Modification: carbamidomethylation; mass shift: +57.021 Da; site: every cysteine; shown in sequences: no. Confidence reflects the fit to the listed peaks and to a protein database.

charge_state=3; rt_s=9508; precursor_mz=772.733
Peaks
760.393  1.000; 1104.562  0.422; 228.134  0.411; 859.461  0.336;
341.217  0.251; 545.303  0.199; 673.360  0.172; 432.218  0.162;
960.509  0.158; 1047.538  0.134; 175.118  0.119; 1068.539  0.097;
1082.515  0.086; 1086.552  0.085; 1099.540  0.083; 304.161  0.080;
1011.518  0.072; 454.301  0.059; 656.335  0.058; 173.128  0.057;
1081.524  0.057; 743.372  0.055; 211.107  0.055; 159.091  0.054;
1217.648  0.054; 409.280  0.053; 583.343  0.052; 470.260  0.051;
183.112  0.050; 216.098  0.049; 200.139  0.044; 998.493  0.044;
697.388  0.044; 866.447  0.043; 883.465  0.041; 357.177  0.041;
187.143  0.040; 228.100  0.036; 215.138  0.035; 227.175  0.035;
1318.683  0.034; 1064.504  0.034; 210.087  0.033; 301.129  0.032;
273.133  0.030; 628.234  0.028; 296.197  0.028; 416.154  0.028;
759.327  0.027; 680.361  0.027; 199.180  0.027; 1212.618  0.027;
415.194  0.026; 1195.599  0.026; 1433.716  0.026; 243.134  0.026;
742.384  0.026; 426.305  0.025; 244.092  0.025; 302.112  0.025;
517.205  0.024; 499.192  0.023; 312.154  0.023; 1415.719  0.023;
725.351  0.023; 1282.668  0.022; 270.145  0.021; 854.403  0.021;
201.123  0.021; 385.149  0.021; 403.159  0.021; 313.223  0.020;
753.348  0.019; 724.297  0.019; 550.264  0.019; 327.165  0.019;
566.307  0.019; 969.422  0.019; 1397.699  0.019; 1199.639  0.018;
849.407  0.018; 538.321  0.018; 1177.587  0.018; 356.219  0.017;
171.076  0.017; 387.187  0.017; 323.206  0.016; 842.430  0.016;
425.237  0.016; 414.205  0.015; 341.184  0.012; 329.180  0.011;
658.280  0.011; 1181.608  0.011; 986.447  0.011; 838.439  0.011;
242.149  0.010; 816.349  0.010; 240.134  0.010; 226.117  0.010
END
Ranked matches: {"LNLLENWDTLGSTVSQLQER": "very strong, 99%"}
Modified residues: none
Chemical formula: C100H162N28O35
Explained intensity: 86%
Termini: one end was not made by the enzyme
Order not shown by the fragments: L1-N2
Fragment ions: 159.091: immonium W, 173.128: int TV-28, 175.118: y1, 183.112: int TV-18, 187.143: int TL-28, 199.180: int LL-28, 200.139: a2, 201.123: int TV, 211.107: b2-17, 215.138: int TL, 216.098: int SQ, 227.175: int LL, 228.134: b2, 242.149: int QL, 243.134: int LE, 244.092: int EN, 273.133: int NW-28, 301.129: int NW, 302.112: int WD, 304.161: y2, 313.223: a3, 323.206: b3-18, 329.180: int SQL, 341.217: b3, 356.219: int LLE, 357.177: int LEN, 385.149: int WDT-18, 387.187: int DTLG, 403.159: int WDT, 414.205: y3-18, 415.194: y3-17, 416.154: int NWD, 426.305: a4, 432.218: y3, 454.301: b4, 470.260: int NLLE, 517.205: int NWDT, 545.303: y4, 583.343: b5, 656.335: y5-17, 673.360: y5, 680.361: b6-17, 697.388: b6, 742.384: y6-18, 743.372: y6-17, 760.393: y6, 842.430: y7-17, 859.461: y7, 866.447: b7-17, 883.465: b7, 960.509: y8, 998.493: b8, 1047.538: y9, 1081.524: b9-18, 1082.515: b9-17, 1086.552: y10-18, 1099.540: b9, 1104.562: y10, 1195.599: b10-17, 1199.639: y11-18, 1212.618: b10, 1217.648: y11, 1318.683: y12, 1415.719: y13-18, 1433.716: y13

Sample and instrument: Digestion enzyme: trypsin. Data acquired on Q Exactive Plus.